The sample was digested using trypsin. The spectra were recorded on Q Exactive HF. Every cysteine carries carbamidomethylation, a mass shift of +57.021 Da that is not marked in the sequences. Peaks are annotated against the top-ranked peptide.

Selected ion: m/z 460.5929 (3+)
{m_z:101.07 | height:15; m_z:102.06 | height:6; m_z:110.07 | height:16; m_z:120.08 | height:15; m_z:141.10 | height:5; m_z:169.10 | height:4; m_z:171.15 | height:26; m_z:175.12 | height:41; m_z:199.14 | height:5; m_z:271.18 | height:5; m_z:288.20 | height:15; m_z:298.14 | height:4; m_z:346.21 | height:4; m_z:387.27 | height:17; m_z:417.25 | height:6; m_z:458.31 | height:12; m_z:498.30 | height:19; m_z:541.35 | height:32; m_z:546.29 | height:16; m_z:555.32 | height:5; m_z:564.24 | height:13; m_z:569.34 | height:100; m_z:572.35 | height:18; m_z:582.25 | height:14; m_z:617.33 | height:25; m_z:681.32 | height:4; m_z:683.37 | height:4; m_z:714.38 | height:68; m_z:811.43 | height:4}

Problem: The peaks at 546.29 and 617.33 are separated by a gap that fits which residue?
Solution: They sit 71.04 apart, and that matches alanine (A) (residue mass 71.04).

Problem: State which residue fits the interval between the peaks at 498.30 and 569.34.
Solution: Subtraction gives 71.04, which matches the residue mass of alanine (A) (71.04).

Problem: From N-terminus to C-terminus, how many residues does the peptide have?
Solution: The peptide is 12 residues long.

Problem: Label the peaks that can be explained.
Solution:
y1 +R	175.12
y3 +IE	417.25
y4 +E	546.29
y5 +A	617.33
y6 +P	714.38
y7 +P	811.43
b4	498.30
b5 +A	569.34
b2-NH3^2	120.08
a5	541.35
int. AP-CO	141.10
int. AP	169.10
int. PAE	298.14
immonium E	102.06

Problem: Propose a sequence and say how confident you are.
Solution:
1. VRELAPPAEIER | near certain
Likely co-fragmented peptide: ELHSDVQNAVLR (3+, m/z 460.91): y2 288.20, y3 387.27, y4 458.31, y5 572.35, b5 582.25, b6 681.32